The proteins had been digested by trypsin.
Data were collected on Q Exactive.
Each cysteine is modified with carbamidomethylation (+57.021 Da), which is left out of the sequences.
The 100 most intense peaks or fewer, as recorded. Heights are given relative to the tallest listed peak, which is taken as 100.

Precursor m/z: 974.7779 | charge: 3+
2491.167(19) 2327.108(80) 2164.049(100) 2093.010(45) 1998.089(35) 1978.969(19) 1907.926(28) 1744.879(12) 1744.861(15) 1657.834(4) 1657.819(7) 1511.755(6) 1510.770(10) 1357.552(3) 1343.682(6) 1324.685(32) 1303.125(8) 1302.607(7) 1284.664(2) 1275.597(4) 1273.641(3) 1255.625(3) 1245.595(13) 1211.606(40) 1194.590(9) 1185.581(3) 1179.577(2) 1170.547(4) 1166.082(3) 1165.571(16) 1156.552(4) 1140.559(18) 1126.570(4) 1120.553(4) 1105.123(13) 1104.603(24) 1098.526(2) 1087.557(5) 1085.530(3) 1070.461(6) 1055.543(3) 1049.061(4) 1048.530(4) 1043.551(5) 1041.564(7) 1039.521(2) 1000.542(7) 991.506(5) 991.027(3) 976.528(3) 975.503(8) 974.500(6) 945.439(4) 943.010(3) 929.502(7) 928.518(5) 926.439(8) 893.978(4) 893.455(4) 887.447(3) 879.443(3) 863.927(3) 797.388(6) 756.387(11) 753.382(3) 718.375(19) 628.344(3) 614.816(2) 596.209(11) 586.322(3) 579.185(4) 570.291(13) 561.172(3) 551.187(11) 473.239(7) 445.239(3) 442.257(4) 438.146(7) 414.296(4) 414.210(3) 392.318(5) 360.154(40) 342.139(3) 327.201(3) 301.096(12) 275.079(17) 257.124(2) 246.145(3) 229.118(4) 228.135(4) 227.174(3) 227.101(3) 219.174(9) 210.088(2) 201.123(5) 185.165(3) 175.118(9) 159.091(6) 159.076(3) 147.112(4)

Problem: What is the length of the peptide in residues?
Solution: 24 residues in total.

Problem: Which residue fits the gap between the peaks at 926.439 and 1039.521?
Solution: The match is leucine or isoleucine (L/I): gap 113.082, residue mass 113.084.

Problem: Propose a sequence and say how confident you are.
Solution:
* GTCNYYANAYSFWLATIERSEMFK [99%]

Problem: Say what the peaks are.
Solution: 147.112 y(1); 159.076 b(2); 159.091 W immonium; 257.124 internal-ANA; 275.079 internal-CN; 301.096 b(3)-18; 438.146 internal-CNY; 579.185 b(5)-17; 596.209 b(5); 797.388 y(6); 863.927 y(14)-18^2; 926.439 y(7); 1039.521 y(8); 1140.559 y(9); 1194.590 y(10)-17; 1211.606 y(10); 1245.595 y(20)^2; 1302.607 y(21)^2; 1324.685 y(11); 1510.770 y(12); 1657.834 y(13); 1744.879 y(14); 1907.926 y(15); 1978.969 y(16); 2093.010 y(17); 2164.049 y(18); 2327.108 y(19)